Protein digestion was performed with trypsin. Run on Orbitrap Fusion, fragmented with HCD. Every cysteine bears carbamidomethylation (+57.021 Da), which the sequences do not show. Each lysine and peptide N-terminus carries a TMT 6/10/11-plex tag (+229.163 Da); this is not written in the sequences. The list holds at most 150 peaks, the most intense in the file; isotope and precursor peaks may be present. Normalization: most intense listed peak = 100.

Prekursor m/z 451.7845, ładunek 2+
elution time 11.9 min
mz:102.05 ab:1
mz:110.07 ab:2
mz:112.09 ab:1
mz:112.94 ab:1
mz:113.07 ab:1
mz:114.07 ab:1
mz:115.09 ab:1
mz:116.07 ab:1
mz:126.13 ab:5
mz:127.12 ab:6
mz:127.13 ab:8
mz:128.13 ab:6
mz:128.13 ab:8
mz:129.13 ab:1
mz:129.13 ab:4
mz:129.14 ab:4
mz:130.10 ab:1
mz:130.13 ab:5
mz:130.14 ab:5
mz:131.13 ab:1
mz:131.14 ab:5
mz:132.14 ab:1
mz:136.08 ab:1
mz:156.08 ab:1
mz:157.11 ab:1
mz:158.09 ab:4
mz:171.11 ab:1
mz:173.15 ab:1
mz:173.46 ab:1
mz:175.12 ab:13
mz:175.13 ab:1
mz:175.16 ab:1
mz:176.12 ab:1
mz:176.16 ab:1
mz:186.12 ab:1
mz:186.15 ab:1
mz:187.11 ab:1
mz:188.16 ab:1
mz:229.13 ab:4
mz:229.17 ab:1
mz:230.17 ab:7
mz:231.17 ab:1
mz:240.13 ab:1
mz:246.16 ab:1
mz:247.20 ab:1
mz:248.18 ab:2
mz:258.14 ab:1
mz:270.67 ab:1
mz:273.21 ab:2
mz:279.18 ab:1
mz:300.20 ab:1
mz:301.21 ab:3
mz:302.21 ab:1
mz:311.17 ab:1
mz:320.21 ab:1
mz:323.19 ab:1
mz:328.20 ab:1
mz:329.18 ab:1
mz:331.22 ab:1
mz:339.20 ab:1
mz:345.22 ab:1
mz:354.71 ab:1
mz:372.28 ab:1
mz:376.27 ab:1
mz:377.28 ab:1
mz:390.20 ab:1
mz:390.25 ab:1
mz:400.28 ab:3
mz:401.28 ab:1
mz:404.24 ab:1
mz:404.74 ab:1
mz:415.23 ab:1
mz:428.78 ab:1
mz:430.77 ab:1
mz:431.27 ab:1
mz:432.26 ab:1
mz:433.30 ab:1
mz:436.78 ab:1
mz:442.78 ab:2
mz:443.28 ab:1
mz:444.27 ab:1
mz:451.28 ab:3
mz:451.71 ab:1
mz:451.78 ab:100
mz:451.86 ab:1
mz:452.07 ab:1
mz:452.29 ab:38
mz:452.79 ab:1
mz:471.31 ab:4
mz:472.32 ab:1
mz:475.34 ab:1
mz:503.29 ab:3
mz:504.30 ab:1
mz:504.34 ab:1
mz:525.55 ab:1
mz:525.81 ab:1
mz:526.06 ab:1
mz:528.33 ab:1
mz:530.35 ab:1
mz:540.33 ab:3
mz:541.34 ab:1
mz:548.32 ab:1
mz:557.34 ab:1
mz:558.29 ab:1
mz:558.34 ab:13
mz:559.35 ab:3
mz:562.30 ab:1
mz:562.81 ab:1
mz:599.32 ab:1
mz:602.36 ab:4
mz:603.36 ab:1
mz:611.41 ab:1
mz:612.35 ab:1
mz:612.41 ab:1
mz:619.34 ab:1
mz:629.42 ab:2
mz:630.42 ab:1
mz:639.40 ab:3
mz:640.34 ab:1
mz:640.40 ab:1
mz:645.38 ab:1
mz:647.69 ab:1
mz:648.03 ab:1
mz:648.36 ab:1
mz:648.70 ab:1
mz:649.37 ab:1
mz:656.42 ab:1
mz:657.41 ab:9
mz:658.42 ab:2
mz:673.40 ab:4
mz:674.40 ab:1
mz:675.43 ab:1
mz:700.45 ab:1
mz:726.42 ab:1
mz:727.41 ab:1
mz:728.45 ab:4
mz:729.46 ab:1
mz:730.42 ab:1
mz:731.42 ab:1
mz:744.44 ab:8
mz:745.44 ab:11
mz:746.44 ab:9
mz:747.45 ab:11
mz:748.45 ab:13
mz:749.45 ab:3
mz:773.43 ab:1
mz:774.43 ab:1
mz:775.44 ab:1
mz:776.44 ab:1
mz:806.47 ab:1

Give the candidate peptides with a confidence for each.
AVASVAR (near certain, 98%)

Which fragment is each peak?
112.09: Imm-R-NH3
126.13: tag reporter
127.12: tag reporter
127.13: tag reporter
128.13: tag reporter
128.13: tag reporter
129.13: tag reporter
129.13: tag reporter
129.14: tag reporter
130.13: tag reporter
130.14: tag reporter
131.13: tag reporter
131.14: tag reporter
132.14: tag reporter isotope
157.11: y1-H2O
158.09: y1-NH3
171.11: internal VA
175.12: y1
176.12: y1 isotope
187.11: internal SV
229.13: y2-NH3
230.17: tag ion
231.17: tag ion isotope
240.13: internal VAS-H2O
246.16: y2
258.14: internal VAS
273.21: a1
301.21: b1
302.21: b1 isotope
328.20: y3-NH3
329.18: internal ASVA
345.22: y3
372.28: a2
400.28: b2
401.28: b2 isotope
415.23: y4-NH3
432.26: y4
442.78: parent-H2O++
443.28: parent-H2O++ isotope
451.78: parent++
452.29: parent++ isotope
452.79: parent++ 2nd isotope
471.31: b3
472.32: b3 isotope
503.29: y5
504.30: y5 isotope
530.35: a4
540.33: b4-H2O
541.34: b4-H2O isotope
558.34: b4
559.35: b4 isotope
602.36: y6
603.36: y6 isotope
629.42: a5
630.42: a5 isotope
639.40: b5-H2O
640.40: b5-H2O isotope
657.41: b5
658.42: b5 isotope
700.45: a6
728.45: b6
729.46: b6 isotope